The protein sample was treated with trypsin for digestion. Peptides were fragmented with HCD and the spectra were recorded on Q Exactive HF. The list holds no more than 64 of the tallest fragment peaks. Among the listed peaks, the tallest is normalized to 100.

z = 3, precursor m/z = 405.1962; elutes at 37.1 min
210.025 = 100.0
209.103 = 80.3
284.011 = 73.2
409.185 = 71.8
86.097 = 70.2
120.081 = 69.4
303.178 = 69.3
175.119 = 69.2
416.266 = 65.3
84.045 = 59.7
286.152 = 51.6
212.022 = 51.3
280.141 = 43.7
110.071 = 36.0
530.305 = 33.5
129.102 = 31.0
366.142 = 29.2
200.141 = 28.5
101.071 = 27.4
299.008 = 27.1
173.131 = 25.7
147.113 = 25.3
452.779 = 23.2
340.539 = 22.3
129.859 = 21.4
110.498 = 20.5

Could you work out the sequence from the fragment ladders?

The precursor ion (m/z 405.1962, charge 3+) has a neutral mass of 1212.567 Da.

The y ladder begins at 19.018 (water plus a proton) and is read from the C-terminus:
y1 175.119: +156.101 = R
y2 303.178: +128.059 = Q
y3 416.266: +113.088 = L/I
y4 530.305: +114.039 = N
Mass difference, last y ion to MH+: 683.27 = residues not identified by this step

Series: b; read from: N-terminus; start: a proton (1.007):
b2 209.103: +208.096 = a gap that fits A + H (order open)
b3 280.141: +71.038 = A
b4 409.185: +129.044 = E

From b 409.185, y 530.305 and the neutral mass: 275.09 = a gap that fits M(+15.99) + Q (order open)

Partial sequence: {208.096}AE{275.09}NLQR. L stands for leucine or isoleucine, which have the same mass.

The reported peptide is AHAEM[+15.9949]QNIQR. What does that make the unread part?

The gap of 208.096 is AH, calculated 208.096.
The gap of 275.09 is M[+15.9949]Q, calculated 275.094.
Total: 1212.567 Da calculated, 1212.567 Da from the precursor.

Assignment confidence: 0.99
Fragment matches: 84.045 imm(E-H2O); 86.097 imm(L/I); 101.071 imm(Q); 110.071 imm(H); 175.119 y1+; 209.103 b2+; 280.141 b3+; 286.152 y2-NH3+; 303.178 y2+; 409.185 b4+; 416.266 y3+; 530.305 y4+